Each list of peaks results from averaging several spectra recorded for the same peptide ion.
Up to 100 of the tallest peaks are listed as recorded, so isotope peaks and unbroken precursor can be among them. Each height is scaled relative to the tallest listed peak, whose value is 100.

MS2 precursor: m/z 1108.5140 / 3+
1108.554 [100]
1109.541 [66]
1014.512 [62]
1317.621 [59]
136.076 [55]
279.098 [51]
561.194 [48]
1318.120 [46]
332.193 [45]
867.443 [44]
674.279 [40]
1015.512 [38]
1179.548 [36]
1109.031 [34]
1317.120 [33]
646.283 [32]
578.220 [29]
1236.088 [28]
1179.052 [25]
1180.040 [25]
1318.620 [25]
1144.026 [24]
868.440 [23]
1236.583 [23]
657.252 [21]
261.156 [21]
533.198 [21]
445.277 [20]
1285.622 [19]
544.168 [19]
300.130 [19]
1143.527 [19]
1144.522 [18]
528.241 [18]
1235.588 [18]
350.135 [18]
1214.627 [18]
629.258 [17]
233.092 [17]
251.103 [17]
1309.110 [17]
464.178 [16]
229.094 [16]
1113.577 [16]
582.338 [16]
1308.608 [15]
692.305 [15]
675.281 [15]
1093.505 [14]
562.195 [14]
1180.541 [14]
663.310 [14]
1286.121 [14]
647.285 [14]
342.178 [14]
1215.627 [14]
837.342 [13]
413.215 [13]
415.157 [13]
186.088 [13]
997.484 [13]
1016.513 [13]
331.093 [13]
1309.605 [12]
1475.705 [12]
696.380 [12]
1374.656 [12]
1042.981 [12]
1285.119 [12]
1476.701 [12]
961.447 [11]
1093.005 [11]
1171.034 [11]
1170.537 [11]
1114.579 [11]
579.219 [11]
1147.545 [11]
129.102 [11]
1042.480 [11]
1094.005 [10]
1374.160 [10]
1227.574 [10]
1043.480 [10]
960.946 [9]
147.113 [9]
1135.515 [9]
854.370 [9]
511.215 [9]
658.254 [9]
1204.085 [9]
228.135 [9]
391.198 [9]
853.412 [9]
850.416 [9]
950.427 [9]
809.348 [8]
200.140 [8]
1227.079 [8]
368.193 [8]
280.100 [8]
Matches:
  YDANNIYLATTYSETQNM[Oxidation]TVFGNNHIANK, probability 99%
Modified residues: oxidation on M18; Chemical formula: C144H215N39O50S; Calculated monoisotopic mass: 3322.5201 Da; Explained intensity: 75%; Stretches of unproven order: Y1-D2, S13-Q16, N17-M18, G22-N23
Peak labels:
- y9, 1014.512
- y23^2 iso1, 1317.621
- immonium Y, 136.076
- b2, 279.098
- b5-NH3, 561.194
- y23^2 iso2, 1318.120
- y3, 332.193
- y8, 867.443
- b6-NH3, 674.279
- y9 iso1, 1015.512
- y21^2 iso1, 1179.548
- y23^2, 1317.120
- b5, 578.220
- y22^2 iso1, 1236.088
- y21^2, 1179.052
- y21^2 iso2, 1180.040
- y23^2 iso3, 1318.620
- y20^2 iso1, 1144.026
- y8 iso1, 868.440
- y22^2 iso2, 1236.583
- y2, 261.156
- y4, 445.277
- y23-CH4SO^2 iso1, 1285.622
- int ANN, 300.130
- y20^2, 1143.527
- y20^2 iso2, 1144.522
- y22^2, 1235.588
- b3, 350.135
- y11, 1214.627
- a2, 251.103
- y23-NH3^2 iso1, 1309.110
- b4, 464.178
- int NN, 229.094
- y10, 1113.577
- y5, 582.338
- y23-NH3^2, 1308.608
- b6-NH3 iso1, 675.281
- y19^2 iso1, 1093.505
- b5-NH3 iso1, 562.195
- y21^2 iso3, 1180.541
- y23-CH4SO^2 iso2, 1286.121
- int NNI, 342.178
- y11 iso1, 1215.627
- b7-NH3, 837.342
- int ANNI, 413.215
- int DANN, 415.157
- int AN, 186.088
- y9-NH3, 997.484
- y9 iso2, 1016.513
- y23-NH3^2 iso2, 1309.605
- y13, 1475.705
- y6, 696.380
- y18^2 iso1, 1042.981
- y23-CH4SO^2, 1285.119
- y13 iso1, 1476.701
- y17^2 iso1, 961.447
- y19^2, 1093.005
- y21-NH3^2 iso1, 1171.034
- y21-NH3^2, 1170.537
- y10 iso1, 1114.579
- b5 iso1, 579.219
- y1-H2O, 129.102
- y18^2, 1042.480
- y19^2 iso2, 1094.005
- y22-NH3^2 iso1, 1227.574
- y18^2 iso2, 1043.480
- y17^2, 960.946
- y1, 147.113
- b7, 854.370
- int NI, 228.135
- int NIY, 391.198
- y8-NH3, 850.416
- b8-NH3, 950.427
- int NI-CO, 200.140
- y22-NH3^2, 1227.079
- b2 iso1, 280.100

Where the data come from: organism=Escherichia coli. Tandem mass spectra were obtained by HCD.